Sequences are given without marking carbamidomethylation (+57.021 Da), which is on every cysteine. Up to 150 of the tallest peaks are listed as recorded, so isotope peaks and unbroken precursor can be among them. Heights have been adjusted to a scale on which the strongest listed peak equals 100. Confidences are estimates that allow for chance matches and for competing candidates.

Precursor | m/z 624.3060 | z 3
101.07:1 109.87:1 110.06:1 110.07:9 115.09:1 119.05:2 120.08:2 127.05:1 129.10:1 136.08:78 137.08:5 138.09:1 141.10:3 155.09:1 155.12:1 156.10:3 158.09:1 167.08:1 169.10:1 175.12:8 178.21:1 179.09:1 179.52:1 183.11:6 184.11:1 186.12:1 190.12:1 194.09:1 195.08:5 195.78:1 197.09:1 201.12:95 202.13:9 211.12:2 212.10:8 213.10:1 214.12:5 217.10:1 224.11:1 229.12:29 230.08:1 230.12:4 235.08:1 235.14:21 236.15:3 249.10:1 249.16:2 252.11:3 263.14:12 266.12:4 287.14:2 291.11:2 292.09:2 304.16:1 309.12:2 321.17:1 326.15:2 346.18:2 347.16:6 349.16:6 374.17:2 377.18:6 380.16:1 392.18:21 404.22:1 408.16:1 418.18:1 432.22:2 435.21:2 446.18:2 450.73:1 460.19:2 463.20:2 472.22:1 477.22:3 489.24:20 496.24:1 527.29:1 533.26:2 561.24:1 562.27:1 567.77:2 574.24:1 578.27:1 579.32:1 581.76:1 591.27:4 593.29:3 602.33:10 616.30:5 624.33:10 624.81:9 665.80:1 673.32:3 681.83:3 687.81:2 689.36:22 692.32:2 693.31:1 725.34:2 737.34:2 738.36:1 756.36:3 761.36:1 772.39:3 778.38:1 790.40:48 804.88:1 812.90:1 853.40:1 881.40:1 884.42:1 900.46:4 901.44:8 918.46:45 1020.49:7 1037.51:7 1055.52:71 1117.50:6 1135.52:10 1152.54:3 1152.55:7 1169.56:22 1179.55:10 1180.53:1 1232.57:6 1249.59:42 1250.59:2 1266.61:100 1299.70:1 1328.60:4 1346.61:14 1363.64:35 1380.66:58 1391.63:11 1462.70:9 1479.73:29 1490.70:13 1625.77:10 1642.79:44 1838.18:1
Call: DLYVNPNHQTSLGQER
Confidence: 0.99
Elemental formula: C79H123N25O28 | Intensity explained: 81% | Precursor neutral mass: 1869.896 Da | Residues whose order the peaks leave open: D1-L2
Peak identities: 101.07 imm. Q; 110.07 imm. H; 136.08 imm. Y; 137.08 imm. Y 13C; 158.09 y1-NH3; 175.12 y1; 184.11 int. NP-CO; 186.12 int. VN-CO; 201.12 a2; 202.13 a2 13C; 212.10 int. NP; 213.10 int. NP 13C; 214.12 int. VN; 224.11 int. NH-CO; 229.12 b2; 230.12 b2 13C; 235.14 int. YV-CO; 236.15 int. YV-CO 13C; 252.11 int. NH; 263.14 int. YV; 266.12 int. HQ; 287.14 y2-NH3; 304.16 y2; 326.15 int. NPN; 349.16 int. PNH; 374.17 b3-H2O; 377.18 int. YVN; 380.16 int. NHQ; 392.18 b3; 432.22 y3; 450.73 y8-H2O++; 463.20 int. NPNH; 472.22 y4-NH3; 477.22 int. PNHQ; 489.24 y4; 578.27 int. PNHQT; 602.33 y5; 681.83 y12-H2O++; 689.36 y6; 772.39 y7-H2O; 790.40 y7; 812.90 y14-H2O++; 900.46 y8-H2O; 901.44 y8-NH3; 918.46 y8; 1037.51 y9-H2O; 1055.52 y9; 1152.54 y10-NH3; 1169.56 y10; 1249.59 y11-NH3; 1250.59 y11-NH3 13C; 1266.61 y11; 1363.64 y12-NH3; 1380.66 y12; 1462.70 y13-NH3; 1479.73 y13; 1625.77 y14-NH3; 1642.79 y14

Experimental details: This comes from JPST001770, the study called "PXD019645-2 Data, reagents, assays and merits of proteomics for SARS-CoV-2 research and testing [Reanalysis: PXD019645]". Digestion protease: trypsin. These spectra were measured on Orbitrap Fusion Lumos.